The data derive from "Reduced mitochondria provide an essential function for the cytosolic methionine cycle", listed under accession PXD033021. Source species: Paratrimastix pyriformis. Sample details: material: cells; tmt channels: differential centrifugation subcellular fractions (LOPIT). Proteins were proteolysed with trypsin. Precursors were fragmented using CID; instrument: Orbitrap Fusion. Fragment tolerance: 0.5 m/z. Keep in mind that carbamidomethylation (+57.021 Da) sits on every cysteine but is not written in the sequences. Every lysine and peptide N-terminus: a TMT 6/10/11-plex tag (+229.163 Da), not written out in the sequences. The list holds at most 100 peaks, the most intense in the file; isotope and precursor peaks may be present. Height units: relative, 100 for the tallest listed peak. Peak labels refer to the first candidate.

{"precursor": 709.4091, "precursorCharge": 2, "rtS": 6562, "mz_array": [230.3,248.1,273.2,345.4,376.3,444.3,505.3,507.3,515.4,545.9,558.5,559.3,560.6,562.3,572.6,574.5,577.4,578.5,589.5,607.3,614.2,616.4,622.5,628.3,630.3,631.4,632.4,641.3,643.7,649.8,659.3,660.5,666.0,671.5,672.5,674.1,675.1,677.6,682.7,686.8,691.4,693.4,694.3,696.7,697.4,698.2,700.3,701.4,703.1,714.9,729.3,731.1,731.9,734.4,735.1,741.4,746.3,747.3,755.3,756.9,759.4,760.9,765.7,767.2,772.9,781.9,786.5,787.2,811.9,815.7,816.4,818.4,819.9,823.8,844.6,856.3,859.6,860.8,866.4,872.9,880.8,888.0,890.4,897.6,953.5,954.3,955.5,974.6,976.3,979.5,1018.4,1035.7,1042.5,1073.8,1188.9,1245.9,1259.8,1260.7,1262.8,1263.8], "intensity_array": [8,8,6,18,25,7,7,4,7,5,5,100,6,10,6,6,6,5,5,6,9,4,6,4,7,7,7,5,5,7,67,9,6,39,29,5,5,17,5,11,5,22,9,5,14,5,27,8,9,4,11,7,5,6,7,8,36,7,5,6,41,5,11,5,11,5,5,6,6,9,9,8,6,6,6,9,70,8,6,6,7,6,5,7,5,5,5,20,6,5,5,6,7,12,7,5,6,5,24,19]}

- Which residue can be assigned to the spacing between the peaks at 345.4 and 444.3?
  The residue mass of valine (V) is 99.1, which matches the gap of 98.9.

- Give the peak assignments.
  {"345.4": "b_1", "376.3": "y_1", "444.3": "b_2", "559.3": "b_3", "562.3": "y_2", "659.3": "y_3", "660.5": "y_3 isotope", "700.3": "p-H2O^2", "741.4": "b_5-H2O", "746.3": "y_4", "747.3": "y_4 isotope", "759.4": "b_5", "856.3": "b_6", "859.6": "y_5", "860.8": "y_5 isotope", "974.6": "y_6", "1042.5": "b_7", "1073.8": "y_7"}

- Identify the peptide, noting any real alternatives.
  DVDLSPWK
Assignment confidence: firm, 99%

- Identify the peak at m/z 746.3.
  At m/z 746.3: y_4, corresponding to the last 4 residues (SPWK), charge 1+.

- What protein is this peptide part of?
  SWIB/MDM2 and DEK domain protein (PAPYR_3864, A0ABQ8UNX2), residues 72 to 79.

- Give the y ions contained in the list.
  y1, y2, y3, y4, y5, y6 and y7.

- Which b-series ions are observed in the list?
  b1, b2, b3, b5, b6 and b7.